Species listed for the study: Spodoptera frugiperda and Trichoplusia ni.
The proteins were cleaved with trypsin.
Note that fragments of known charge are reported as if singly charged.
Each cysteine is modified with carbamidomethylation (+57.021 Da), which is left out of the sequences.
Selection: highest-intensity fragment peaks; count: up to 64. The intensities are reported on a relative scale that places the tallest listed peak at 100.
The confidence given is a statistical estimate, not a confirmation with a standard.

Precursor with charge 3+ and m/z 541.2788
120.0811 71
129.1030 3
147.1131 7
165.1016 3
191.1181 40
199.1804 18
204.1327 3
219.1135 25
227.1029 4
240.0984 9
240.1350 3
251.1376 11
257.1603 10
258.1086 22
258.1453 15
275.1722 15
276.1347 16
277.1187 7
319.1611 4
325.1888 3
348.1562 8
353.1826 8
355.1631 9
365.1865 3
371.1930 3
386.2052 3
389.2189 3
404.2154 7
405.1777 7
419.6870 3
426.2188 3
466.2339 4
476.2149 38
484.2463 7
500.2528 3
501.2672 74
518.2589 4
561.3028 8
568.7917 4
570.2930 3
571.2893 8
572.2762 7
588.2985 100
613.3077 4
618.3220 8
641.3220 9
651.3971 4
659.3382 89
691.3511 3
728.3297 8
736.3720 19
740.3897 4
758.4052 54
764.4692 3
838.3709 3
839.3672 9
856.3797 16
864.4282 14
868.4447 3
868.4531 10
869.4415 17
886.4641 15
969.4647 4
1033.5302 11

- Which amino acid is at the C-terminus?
  Lysine (K).

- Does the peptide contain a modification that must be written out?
  No modification to report.

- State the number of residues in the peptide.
  14 amino acid residues.

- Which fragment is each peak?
  147.1131 is y(1), 275.1722 is y(2), 404.2154 is y(3), 501.2672 is y(4), 251.1376 is y(4)++, 588.2985 is y(5), 659.3382 is y(6), 758.4052 is y(7), 886.4641 is y(8), 1033.5302 is y(9), 219.1135 is b(2), 348.1562 is b(3), 476.2149 is b(4), 736.3720 is b(6), 864.4282 is b(7), 129.1030 is y(1)-H2O, 257.1603 is y(2)-H2O, 258.1453 is y(2)-NH3, 386.2052 is y(3)-H2O, 484.2463 is y(4)-NH3, 570.2930 is y(5)-H2O, 641.3220 is y(6)-H2O, 740.3897 is y(7)-H2O, 371.1930 is y(7)-NH3++, 868.4531 is y(8)-H2O, 869.4415 is y(8)-NH3, 571.2893 is b(5)-H2O, 572.2762 is b(5)-NH3, 191.1181 is a(2), 227.1029 is int(PE), 240.0984 is int(EQ-H2O), 258.1086 is int(EQ), 276.1347 is int(FQ), 277.1187 is int(FE), 355.1631 is int(PEQ), 389.2189 is int(QIF), 405.1777 is int(FEQ), 518.2589 is int(FEQI), 120.0811 is F immonium

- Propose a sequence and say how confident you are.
  #1 AFEQIFQVASPEQK | confident

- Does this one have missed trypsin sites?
  Count: 0.

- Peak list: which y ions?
  y1, y2, y3, y4, y5, y6, y7, y8 and y9.